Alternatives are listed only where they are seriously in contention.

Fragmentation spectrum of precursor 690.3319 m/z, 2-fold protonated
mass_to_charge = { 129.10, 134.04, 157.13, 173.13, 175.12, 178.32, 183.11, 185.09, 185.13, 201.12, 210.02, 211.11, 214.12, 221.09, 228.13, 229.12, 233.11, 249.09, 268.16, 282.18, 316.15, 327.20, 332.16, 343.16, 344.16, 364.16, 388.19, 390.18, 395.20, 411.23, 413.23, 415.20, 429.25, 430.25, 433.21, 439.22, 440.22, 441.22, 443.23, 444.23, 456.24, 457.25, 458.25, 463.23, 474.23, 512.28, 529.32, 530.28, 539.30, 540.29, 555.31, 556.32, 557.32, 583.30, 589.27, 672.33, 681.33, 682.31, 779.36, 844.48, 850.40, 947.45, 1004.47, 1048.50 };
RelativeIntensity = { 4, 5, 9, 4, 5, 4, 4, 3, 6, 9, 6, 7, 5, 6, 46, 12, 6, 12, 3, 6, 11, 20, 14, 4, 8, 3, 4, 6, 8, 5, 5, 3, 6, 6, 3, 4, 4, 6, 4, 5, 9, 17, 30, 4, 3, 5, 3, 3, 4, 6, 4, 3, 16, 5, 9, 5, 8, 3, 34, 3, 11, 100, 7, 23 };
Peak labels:
175.12	y(1)
395.20	y(3)
682.31	y(6)
779.36	y(7)
850.40	y(8)
947.45	y(9)
474.23	y(9)^2+
1048.50	y(10)
185.13	b(2)
332.16	b(3)
433.21	b(4)
589.27	y(11)-18^2+
268.16	b(3)-64
415.20	b(4)-18
157.13	a(2)
681.33	precursor-18^2+
185.09	internal PS
221.09	internal M[Oxidation]T-28
249.09	internal M[Oxidation]T
Assignment: ALM[Oxidation]TPAPSAEYGR, almost certain
Calculated monoisotopic mass: 1378.6551 Da
Precursor error: -4.2 ppm
Share of listed intensity explained: 43%
Bond coverage: 8 of 12
Observed mass: 1378.649 Da
Specificity: one end was not made by the enzyme
Residues the ladder does not order: A1-L2, S8-E10, Y11-G12

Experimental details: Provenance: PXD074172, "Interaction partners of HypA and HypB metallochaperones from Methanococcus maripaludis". The analysed material came from Methanococcus maripaludis. The study identifies proteins that interact with the nickel metallochaperones HypA and HypB in the methanogen Methanococcus maripaludis. Strep-tagged HypA or HypB was overexpressed in M. maripaludis and affinity purified, and co-purifying proteins were identified by LC-MS/MS. Sample details: material: Strep-Tactin affinity-purified protein complexes. The digestion used trypsin. Data were collected on Orbitrap Fusion Lumos.